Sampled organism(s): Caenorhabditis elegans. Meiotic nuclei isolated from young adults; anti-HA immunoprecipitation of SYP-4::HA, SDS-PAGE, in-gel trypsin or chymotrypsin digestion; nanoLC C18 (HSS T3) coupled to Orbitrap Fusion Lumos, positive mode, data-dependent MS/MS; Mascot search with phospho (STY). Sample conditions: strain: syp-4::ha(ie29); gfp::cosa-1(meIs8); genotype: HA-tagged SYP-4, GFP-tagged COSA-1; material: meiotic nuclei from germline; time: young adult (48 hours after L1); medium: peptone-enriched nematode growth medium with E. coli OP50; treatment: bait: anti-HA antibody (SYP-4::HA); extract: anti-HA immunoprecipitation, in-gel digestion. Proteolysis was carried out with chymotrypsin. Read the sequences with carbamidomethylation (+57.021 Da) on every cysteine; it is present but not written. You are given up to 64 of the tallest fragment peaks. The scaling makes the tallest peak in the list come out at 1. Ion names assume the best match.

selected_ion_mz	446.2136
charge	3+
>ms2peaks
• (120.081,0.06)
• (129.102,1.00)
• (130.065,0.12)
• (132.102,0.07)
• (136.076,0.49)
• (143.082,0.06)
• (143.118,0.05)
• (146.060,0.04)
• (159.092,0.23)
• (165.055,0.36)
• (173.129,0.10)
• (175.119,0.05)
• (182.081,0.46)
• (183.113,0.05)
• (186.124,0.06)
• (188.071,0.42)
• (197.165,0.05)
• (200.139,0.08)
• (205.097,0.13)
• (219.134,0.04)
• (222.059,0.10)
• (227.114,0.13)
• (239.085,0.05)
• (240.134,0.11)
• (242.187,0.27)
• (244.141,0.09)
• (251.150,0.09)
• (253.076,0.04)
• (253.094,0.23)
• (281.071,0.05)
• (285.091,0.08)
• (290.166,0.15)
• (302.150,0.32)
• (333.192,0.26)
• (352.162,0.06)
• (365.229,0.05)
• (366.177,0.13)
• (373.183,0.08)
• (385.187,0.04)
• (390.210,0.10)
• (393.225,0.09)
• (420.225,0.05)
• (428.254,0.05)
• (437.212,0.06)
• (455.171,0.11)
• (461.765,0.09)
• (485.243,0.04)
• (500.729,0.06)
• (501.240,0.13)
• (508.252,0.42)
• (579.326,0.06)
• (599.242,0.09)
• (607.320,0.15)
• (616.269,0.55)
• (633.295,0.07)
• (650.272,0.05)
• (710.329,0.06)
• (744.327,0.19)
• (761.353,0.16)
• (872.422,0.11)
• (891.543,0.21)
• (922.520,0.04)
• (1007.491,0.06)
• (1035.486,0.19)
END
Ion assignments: y1 +W (205.097), y2 +P (302.150), b2 +SR (244.141), b3 +E (373.183), b4 +Q (501.240), b5 +D (616.269), b6 +Q (744.327), b7 +K (872.422), b8 +Y (1035.486), b2-NH3 (227.114), b5-NH3 (599.242), a8 (1007.491), QKY internal (420.225), immonium Y (136.076), immonium W (159.092)
Sequence: SREQDQKYPW
Certainty: 99%
Close rivals: none found
Calculated monoisotopic mass: 1335.6208 Da
Error: -1.3 ppm
Explained intensity: 30%
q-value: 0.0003
Protein match: Large ribosomal subunit protein mL37 (mrpl-37, O18199)
Protein positions: 307-316
Taxon: Caenorhabditis elegans